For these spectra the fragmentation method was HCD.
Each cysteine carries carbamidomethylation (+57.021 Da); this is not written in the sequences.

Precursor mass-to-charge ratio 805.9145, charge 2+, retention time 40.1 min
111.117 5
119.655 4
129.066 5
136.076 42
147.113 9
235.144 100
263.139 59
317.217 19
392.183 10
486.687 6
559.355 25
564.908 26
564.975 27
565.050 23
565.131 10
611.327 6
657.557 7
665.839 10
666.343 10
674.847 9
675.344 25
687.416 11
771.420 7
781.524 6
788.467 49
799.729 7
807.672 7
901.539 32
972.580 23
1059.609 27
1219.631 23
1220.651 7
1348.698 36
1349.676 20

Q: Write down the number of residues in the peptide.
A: 14 amino acid residues.

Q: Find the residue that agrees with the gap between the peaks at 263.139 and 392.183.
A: Between the peaks lies a gap of 129.044, matching glutamate (E), for which the residue mass is 129.043.

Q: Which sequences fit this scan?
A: YVECSALTQKGLKN
Match confidence: very high
Not ruled out: nothing close

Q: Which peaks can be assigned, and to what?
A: immonium Y at 136.076, a2 at 235.144, b2 at 263.139, b3 at 392.183, y5 at 559.355, y12-H2O^2 at 665.839, y12-NH3^2 at 666.343, y12^2 at 674.847, y6 at 687.416, y7 at 788.467, y8 at 901.539, y9 at 972.580, y10 at 1059.609, y11 at 1219.631, y12 at 1348.698

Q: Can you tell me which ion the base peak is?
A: m/z 235.144: a2, the first 2 residues (YV), charge 1+, minus CO.

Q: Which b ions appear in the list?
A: b2 and b3.

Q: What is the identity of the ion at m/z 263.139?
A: m/z 263.139: b2, the first 2 residues (YV), charge 1+.